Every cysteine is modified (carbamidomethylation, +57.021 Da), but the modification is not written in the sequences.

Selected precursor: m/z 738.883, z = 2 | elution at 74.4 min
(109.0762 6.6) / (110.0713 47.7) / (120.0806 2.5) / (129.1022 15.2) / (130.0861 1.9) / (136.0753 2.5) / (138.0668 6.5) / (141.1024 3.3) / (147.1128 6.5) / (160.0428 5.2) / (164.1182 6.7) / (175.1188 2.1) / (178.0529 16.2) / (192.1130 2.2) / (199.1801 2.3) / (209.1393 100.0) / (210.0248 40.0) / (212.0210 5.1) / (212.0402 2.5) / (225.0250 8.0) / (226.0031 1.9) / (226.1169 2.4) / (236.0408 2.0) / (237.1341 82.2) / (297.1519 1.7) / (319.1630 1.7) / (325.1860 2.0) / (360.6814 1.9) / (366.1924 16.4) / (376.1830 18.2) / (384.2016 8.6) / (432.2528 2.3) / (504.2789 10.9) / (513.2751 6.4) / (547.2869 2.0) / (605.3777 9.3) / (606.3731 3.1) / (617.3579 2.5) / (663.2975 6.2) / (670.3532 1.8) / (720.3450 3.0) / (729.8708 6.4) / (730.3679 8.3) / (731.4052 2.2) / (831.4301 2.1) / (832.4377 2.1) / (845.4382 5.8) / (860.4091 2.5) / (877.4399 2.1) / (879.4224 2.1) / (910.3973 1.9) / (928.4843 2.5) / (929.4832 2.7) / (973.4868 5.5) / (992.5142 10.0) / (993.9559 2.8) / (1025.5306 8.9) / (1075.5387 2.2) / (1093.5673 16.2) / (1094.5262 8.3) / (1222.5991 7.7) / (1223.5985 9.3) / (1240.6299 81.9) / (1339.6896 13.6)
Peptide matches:
#1 HVFTFNNLKGGDK | secure
Mods: none; Cleavages seen: 11 of 12; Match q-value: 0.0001; Observed mass: 1475.751 Da; Residues the ladder does not order: G11-D12
Annotated peaks: y1 at 147.1128 | y3 at 319.1630 | y4 at 376.1830 | y5 at 504.2789 | y6 at 617.3579 | y7 at 731.4052 | y8 at 845.4382 | y9 at 992.5142 | y10 at 1093.5673 | y10++ at 547.2869 | y11 at 1240.6299 | y12 at 1339.6896 | y12++ at 670.3532 | b2 at 237.1341 | b3 at 384.2016 | b7 at 860.4091 | b8 at 973.4868 | y1-H2O at 129.1022 | y1-NH3 at 130.0861 | y10-H2O at 1075.5387 | y11-H2O at 1222.5991 | y11-NH3 at 1223.5985 | b3-H2O at 366.1924 | a2 at 209.1393 | p-H2O++ at 729.8708 | p-NH3++ at 730.3679 | Imm-H at 110.0713 | Imm-F at 120.0806

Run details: The biological material was derived from Arabidopsis thaliana. Sample conditions: strain: Col-0; material: flower buds. Peptides were generated by digestion with trypsin. The mass spectrometer used for acquisition was Q Exactive.